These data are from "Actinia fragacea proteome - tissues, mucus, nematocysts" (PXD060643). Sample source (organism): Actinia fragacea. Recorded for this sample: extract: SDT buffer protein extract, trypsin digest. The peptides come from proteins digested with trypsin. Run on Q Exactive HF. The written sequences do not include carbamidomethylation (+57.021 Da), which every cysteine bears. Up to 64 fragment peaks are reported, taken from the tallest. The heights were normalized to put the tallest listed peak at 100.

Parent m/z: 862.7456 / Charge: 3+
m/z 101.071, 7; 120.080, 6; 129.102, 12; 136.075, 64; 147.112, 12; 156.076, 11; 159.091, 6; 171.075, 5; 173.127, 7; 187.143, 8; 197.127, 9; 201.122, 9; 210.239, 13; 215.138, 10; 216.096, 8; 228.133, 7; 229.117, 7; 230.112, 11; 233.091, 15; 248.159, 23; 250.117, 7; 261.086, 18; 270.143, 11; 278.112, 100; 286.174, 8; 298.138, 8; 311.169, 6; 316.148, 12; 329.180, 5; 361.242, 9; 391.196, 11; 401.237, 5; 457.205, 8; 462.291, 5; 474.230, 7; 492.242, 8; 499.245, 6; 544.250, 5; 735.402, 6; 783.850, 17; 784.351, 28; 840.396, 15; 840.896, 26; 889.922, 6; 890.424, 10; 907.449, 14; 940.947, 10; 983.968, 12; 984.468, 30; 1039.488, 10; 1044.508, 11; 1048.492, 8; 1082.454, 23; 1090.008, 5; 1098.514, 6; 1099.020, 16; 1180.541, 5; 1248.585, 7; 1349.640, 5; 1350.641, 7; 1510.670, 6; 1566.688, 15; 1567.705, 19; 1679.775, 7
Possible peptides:
#1 YNLTQSTVLGCTGFHGDCLTLTK, 99%
Modified residues: only the fixed ones; Elemental formula: C111H176N30O37S2; Explained intensity: 71%; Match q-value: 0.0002; Measured neutral mass: 2585.215 Da; Cleavage: one end was not made by the enzyme; Residues the ladder does not order: Y1-N2, S6-T7, G10-C11, G13-F14, G16-D17, C18-L19
Peak labels:
101.071  Q immonium
120.080  F immonium
129.102  y1-H2O
136.075  Y immonium
147.112  y1
173.127  internal-TV-CO
187.143  internal-LT-CO
197.127  internal-LT-H2O
201.122  internal-TV
215.138  internal-LT
216.096  internal-QS
228.133  internal-NL
230.112  internal-TQ
248.159  y2
250.117  a2
261.086  b2-NH3
278.112  b2
311.169  internal-NLT-H2O
329.180  internal-NLT
361.242  y3
391.196  b3
401.237  internal-STVL
462.291  y4
474.230  b4-H2O
492.242  b4
735.402  y6
783.850  y14(2+)
784.351  y14(2+) M+1
840.396  b15(2+)
840.896  b15(2+) M+1
889.922  y16(2+)
890.424  b8-NH3
907.449  b8
983.968  y18(2+)
1039.488  y19-NH3(2+)
1044.508  y9
1090.008  y20-NH3(2+)
1098.514  y20(2+)
1248.585  y11
1349.640  y12
1350.641  y12 M+1
1566.688  y14
1679.775  b15